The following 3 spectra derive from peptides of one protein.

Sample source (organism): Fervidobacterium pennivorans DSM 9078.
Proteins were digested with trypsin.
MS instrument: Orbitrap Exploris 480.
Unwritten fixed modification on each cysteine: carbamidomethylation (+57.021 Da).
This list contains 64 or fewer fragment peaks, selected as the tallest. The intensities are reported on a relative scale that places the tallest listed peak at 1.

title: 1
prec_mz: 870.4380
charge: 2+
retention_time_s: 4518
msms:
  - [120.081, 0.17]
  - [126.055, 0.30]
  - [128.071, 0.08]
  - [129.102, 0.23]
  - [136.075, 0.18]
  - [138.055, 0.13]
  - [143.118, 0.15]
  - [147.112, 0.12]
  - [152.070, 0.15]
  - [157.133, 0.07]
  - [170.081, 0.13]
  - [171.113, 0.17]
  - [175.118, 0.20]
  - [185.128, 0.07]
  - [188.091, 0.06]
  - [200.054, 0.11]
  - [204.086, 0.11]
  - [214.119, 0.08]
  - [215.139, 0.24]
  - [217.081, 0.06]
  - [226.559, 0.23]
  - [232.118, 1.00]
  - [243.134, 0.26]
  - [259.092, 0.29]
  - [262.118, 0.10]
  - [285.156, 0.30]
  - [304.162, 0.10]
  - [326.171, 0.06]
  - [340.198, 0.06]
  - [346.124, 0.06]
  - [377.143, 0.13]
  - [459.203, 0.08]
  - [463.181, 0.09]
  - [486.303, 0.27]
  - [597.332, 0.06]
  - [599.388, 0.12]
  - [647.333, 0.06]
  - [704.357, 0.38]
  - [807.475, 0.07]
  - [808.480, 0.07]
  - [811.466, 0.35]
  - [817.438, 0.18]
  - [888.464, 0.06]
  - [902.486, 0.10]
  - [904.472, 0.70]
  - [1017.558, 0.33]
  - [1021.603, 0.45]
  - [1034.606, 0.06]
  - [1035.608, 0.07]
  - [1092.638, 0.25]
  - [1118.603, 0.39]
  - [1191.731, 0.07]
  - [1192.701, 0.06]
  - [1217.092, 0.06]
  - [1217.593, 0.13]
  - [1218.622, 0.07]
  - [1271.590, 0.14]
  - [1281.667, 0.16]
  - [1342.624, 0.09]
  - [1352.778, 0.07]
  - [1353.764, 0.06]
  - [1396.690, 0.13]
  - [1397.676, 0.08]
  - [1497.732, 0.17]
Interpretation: IETDYTISIGTIEER 99%
Fragment ions: 904.472 -> y(8), 1118.603 -> y(10), 704.357 -> y(6), 1017.558 -> y(9), 243.134 -> b(2), 215.139 -> a(2), 175.118 -> y(1), 136.075 -> imm Y, 817.438 -> y(7), 1497.732 -> y(13), 1281.667 -> y(11), 1396.690 -> y(12), 304.162 -> y(2), 459.203 -> b(4), 326.171 -> b(3)-H2O, 647.333 -> y(5), 346.124 -> int. ETD

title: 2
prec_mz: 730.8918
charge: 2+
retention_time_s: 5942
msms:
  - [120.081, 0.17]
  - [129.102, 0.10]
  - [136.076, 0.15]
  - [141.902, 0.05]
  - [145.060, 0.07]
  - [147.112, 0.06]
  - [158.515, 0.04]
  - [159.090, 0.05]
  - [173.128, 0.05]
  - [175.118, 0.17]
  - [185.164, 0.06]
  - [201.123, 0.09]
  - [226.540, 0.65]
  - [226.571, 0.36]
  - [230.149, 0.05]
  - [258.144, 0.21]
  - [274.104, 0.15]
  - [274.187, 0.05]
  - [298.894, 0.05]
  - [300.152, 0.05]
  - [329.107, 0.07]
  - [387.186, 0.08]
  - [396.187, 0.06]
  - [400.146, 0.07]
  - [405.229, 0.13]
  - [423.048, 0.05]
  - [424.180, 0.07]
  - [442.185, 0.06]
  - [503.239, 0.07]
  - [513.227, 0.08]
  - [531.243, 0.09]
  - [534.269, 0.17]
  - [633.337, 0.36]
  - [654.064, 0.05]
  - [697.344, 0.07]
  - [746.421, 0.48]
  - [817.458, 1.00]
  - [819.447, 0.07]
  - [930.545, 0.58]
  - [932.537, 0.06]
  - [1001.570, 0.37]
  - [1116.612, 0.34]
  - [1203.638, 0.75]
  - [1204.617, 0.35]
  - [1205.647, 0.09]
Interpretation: SGISDALAIVEMVR 99%
Fragment ions: 817.458 -> y(7), 1203.638 -> y(11), 930.545 -> y(8), 746.421 -> y(6), 1001.570 -> y(9), 633.337 -> y(5), 1116.612 -> y(10), 258.144 -> b(3), 175.118 -> y(1), 534.269 -> y(4), 274.104 -> int. SDA, 405.229 -> y(3), 201.123 -> int. IS, 531.243 -> b(6), 513.227 -> b(6)-H2O, 387.186 -> int. ISDA, 145.060 -> b(2), 697.344 -> b(8)-H2O, 300.152 -> int. DAL, 173.128 -> int. IS-CO, 230.149 -> a(3), 274.187 -> y(2)

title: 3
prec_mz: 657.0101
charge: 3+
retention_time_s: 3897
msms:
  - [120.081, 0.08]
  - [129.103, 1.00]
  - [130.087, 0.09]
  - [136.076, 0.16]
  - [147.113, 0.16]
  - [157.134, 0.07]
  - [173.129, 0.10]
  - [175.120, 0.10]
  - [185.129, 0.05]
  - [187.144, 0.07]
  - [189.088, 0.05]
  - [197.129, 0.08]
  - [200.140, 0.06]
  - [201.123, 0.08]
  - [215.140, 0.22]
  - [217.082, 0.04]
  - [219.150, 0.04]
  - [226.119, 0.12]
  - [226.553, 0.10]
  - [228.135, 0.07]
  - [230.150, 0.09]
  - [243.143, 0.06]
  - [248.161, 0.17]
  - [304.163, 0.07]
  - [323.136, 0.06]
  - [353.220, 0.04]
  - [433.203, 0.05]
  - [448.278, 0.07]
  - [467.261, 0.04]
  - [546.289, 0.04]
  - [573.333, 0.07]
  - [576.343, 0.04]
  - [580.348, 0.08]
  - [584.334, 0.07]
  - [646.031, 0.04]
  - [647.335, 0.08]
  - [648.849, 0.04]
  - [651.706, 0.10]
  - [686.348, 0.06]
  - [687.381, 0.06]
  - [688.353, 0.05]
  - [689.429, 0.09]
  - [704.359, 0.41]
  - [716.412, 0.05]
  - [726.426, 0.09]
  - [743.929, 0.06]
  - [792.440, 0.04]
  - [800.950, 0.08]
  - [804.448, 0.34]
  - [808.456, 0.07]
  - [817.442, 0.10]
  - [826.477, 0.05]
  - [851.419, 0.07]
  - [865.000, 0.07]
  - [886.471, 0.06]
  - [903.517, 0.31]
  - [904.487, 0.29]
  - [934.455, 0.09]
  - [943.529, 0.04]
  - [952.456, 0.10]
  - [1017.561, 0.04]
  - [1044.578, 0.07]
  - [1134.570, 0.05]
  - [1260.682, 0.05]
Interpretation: TKIETDYTISIGTIEER 99%
Fragment ions: 704.359 -> y(6), 904.487 -> y(8), 136.076 -> imm Y, 175.120 -> y(1), 817.442 -> y(7), 952.456 -> b(8), 230.150 -> b(2), 934.455 -> b(8)-H2O, 647.335 -> y(5), 573.333 -> b(5), 851.419 -> b(7), 304.163 -> y(2), 886.471 -> y(8)-H2O, 686.348 -> y(6)-H2O, 433.203 -> y(3), 1134.570 -> b(10)-H2O, 688.353 -> b(6), 546.289 -> y(4), 1017.561 -> y(9)
Likely co-fragmented peptide: ELKNLLDNKVDLQSITK/3 at m/z 657.71, with 147.113 -> y(1), 248.161 -> y(2), 448.278 -> y(4), 804.448 -> y(7), 903.517 -> y(8), 1260.682 -> y(11)

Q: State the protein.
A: Dipeptide epimerase (Ferpe_2005, H9UEW0).

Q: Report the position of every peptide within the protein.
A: TKIETDYTISIGTIEER (127-143), IETDYTISIGTIEER (129-143), SGISDALAIVEMVR (269-282).

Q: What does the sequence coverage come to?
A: 31/342 residues (9%).